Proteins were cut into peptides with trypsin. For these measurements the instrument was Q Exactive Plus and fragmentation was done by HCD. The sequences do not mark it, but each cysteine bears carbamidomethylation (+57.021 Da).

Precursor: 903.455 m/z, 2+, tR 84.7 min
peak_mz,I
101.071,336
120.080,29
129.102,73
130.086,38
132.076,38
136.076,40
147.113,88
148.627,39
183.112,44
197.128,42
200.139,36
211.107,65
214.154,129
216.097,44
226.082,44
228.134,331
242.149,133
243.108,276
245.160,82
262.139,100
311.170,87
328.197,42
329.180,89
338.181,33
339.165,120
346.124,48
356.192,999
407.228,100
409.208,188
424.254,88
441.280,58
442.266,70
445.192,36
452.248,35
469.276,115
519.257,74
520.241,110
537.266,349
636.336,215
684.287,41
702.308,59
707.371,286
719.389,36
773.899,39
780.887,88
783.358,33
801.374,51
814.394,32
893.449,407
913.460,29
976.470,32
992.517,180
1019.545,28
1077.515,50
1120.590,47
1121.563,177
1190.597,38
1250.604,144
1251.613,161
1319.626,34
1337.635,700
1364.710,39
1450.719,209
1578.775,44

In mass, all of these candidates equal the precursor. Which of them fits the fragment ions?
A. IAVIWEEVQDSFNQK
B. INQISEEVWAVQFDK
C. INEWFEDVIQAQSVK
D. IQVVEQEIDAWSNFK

Option: B; peptide: INQISEEVWAVQFDK. The counts of b and y ions that match are 1 for A, 18 for B, 3 for C and 2 for D.

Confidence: firm, 99%
What each peak is:
101.07  immonium Q
120.08  immonium F
129.10  y1-H2O
130.09  y1-NH3
147.11  y1
200.14  a2
211.11  b2-NH3
214.15  int QI-CO
228.13  b2
242.15  int QI
243.11  int NQ
262.14  y2
311.17  int QIS-H2O
328.20  a3
329.18  int QIS
338.18  b3-H2O
339.17  b3-NH3
346.12  int SEE
356.19  b3
409.21  y3
441.28  a4
445.19  int SEEV
452.25  b4-NH3
469.28  b4
519.26  y4-H2O
520.24  y4-NH3
537.27  y4
636.34  y5
707.37  y6
780.89  y13-H2O++
814.39  b7
893.45  y7
913.46  b8
992.52  y8
1121.56  y9
1250.60  y10
1251.61  y10 iso1
1319.63  y11-H2O
1337.64  y11
1450.72  y12
1578.78  y13